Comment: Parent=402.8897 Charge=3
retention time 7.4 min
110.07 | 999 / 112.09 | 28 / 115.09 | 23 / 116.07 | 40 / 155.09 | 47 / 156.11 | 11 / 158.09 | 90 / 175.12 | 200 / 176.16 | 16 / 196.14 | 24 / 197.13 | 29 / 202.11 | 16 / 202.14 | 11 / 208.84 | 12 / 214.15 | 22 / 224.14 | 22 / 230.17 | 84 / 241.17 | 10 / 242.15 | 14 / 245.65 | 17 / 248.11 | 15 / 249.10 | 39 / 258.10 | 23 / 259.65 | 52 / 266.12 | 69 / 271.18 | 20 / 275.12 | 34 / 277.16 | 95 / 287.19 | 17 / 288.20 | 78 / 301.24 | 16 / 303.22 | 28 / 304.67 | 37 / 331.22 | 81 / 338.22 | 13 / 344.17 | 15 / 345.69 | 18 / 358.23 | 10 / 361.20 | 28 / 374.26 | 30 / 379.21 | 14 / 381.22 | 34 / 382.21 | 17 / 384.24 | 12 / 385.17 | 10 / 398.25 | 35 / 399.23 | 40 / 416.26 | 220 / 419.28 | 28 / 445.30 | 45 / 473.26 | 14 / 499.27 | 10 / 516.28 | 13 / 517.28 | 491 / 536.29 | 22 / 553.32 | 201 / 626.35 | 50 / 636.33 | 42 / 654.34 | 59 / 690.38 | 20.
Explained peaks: y1 +R = 175.12, y2 +L = 288.20, y3 +Q = 416.26, y4 +H = 553.32, y4^2+ = 277.16, y5 +H = 690.38, y5^2+ = 345.69, b1 +(+229.16)-T = 331.22, b3 +AD = 517.28, b4 +H = 654.34, y1-17 = 158.09, y2-17 = 271.18, y3-18 = 398.25, y3-17 = 399.23, y4-17 = 536.29, b2-18 = 384.24, b3-18 = 499.27, b4-18 = 636.33, a1 = 303.22, a2 = 374.26, a4 = 626.35, internal QL-28 = 214.15, internal QL = 242.15, internal HQ = 266.12, internal HH = 275.12, internal HQL = 379.21, imm(H) = 110.07, imm(R-17) = 112.09, intact tag = 230.17
Best match: (+229.16)-TADHHQLR (99%)
Mods: a TMT 6/10/11-plex tag on the N-terminus
Molecular formula: C48[13C]4H84N17[15N]O15
Precursor error: +0.4 ppm
Share of listed intensity explained: 82%
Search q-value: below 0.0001
Measured neutral mass: 1205.647 Da

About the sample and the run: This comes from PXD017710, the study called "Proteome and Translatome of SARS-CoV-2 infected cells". Taxon: Homo sapiens. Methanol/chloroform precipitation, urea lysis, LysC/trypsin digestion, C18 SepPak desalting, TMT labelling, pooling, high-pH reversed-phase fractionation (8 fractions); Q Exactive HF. Conditions of this sample: run type: fraction series; material: cells; fraction: 2. Digestion enzyme: trypsin. Instrument: Q Exactive HF; fragmentation: HCD.